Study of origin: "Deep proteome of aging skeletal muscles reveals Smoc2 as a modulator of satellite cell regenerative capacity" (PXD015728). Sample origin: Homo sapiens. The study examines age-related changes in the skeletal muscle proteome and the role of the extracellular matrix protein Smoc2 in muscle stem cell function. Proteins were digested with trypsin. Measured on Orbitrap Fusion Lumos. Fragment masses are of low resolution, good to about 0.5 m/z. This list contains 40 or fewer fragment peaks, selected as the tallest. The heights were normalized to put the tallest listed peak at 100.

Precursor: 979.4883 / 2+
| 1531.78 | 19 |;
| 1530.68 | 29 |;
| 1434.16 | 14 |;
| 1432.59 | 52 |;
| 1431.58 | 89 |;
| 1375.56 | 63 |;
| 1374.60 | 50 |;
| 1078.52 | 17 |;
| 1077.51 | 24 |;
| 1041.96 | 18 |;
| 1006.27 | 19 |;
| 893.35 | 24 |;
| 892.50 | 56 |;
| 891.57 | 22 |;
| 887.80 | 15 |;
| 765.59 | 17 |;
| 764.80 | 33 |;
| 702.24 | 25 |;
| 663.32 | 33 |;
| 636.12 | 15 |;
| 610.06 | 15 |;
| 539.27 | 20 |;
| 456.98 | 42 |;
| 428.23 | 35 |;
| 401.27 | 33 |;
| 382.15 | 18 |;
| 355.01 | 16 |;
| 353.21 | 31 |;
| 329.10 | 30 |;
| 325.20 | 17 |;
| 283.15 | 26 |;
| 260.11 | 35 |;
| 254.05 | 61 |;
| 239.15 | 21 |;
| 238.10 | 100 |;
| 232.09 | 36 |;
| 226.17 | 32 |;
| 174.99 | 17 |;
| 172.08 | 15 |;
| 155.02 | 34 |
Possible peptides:
1) CAPGVVGPAEADIDFDIIR: 0.99
Mods: none
Elemental formula: C86H136N22O28S
Calculated mass: 1956.9615 Da
Error: +0.3 ppm
Matched intensity: 46%
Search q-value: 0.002
Precursor neutral mass: 1956.962 Da
Order not fixed by the main ion series: C1-A2, P3-G4, P8-E10, A11-D12, I13-D14, F15-D16, I17-R19
Peak identities: 1431.58 y13, 254.05 b3-H2O, 892.50 y17^2+, 1432.59 y13 13C, 1374.60 y12, 428.23 b5, 401.27 y3, 663.32 y5, 329.10 b4, 1530.68 y14, 1077.51 y9, 891.57 y7, 539.27 y9^2+, 1531.78 y14 13C, 174.99 b2 or y1, 1078.52 y9 13C